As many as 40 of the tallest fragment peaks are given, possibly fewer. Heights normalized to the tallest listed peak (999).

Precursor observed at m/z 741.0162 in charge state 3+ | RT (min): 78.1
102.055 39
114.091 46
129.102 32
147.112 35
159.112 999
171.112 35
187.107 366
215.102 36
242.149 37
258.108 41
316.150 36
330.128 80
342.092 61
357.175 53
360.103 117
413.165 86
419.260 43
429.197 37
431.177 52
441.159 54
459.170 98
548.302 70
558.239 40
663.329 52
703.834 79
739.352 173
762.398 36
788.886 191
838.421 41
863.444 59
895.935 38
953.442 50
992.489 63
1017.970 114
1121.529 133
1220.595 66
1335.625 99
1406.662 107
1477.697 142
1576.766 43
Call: SVEDDVVAADVEETVDEGSKK
Match confidence: 99%
Not ruled out: n/a
Elemental formula: C91H149N23O41; Error: -0.6 ppm; From protein: RNA helicase (AXG93_1467s1250, A0A176WLM4); Precursor neutral mass: 2220.027 Da
Labelled peaks: imm(E) = 102.055, y1-H2O = 129.102, y1 = 147.112, a2 = 159.112, VA internal = 171.112, b2 = 187.107, DV internal = 215.102, VAA internal = 242.149, AAD internal = 258.108, b3 = 316.150, DDV internal = 330.128, EDD-H2O internal = 342.092, VAAD internal = 357.175, EDD internal = 360.103, b4-H2O = 413.165, y4 = 419.260, DDVV internal = 429.197, b4 = 431.177, VEDD internal = 459.170, y5 = 548.302, y6 = 663.329, y13²⁺ = 703.834, y14²⁺ = 739.352, y7 = 762.398, y15²⁺ = 788.886, y16²⁺ = 838.421, y8 = 863.444, y17²⁺ = 895.935, y18²⁺ = 953.442, y9 = 992.489, y19²⁺ = 1017.970, y10 = 1121.529, y11 = 1220.595, y12 = 1335.625, y13 = 1406.662, y14 = 1477.697, y15 = 1576.766

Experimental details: This one is from Marchantia polymorpha. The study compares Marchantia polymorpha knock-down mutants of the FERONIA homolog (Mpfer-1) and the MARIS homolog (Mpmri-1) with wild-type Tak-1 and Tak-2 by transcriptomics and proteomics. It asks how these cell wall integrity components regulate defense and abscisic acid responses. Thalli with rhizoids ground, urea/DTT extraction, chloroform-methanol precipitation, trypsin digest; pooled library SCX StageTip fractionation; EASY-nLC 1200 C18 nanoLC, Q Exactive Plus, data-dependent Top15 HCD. Conditions of this sample: run type: fraction series; material: thallus with rhizoids; pooled conditions: Tak-1, Tak-2, Mpfer-1, Mpmri-1; extract: strong cation exchange fractionation; fraction: SCX fraction 5. Digestion protease: trypsin. Tandem mass spectra were obtained on Q Exactive Plus by means of HCD fragmentation.